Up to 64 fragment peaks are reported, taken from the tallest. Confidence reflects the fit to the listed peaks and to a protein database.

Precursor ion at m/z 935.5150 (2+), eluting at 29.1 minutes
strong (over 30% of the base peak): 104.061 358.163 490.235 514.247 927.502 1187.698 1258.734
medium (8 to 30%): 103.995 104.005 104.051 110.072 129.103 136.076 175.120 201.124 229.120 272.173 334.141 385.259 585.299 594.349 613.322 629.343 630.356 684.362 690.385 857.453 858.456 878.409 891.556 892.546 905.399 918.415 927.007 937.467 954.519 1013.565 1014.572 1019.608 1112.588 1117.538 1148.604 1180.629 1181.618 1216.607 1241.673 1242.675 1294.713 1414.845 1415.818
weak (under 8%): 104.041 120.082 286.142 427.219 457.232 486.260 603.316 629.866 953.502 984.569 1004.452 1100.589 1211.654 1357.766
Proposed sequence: RFLPDIDLEKEEIPR (confidence 0.90)
Modified residues: none; Chemical formula: C84H136N22O26; Monoisotopic mass: 1868.9996 Da; Cleavages seen: 5 of 14; From protein: CDC48 cell division cycle protein family member (MMP0176, Q6M0U2); Residues: 455-469; Protein's organism: Methanococcus maripaludis; Precursor neutral mass: 1869.015 Da; Stretches of unproven order: R1-D5, I6-D7, L8-E12
Marked peaks: immonium F = 120.082, y1 = 175.120, y2 = 272.173, y3 = 385.259, b5 = 629.343, b7 = 857.453, b7 isotope = 858.456, y8 = 1013.565, y10 = 1241.673

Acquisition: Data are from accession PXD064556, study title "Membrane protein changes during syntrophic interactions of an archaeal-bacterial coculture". The study covers Nitratidesulfovibrio vulgaris str. Hildenborough and Methanococcus maripaludis S2. The study examines how membrane proteins change when the methanogenic archaeon Methanococcus maripaludis grows in syntrophic coculture with the bacterium Desulfovibrio vulgaris. Monocultures of each partner and cocultures were grown anaerobically in CCMA medium to stationary phase, in 5 biological replicates each, and analysed by label-free proteomics. Sample details: material: whole cells; medium: CCMA medium, anaerobic, 37 °C; time: stationary phase. The peptides result from digestion with trypsin. Fragment spectra were generated by HCD and measured on Orbitrap Exploris 480.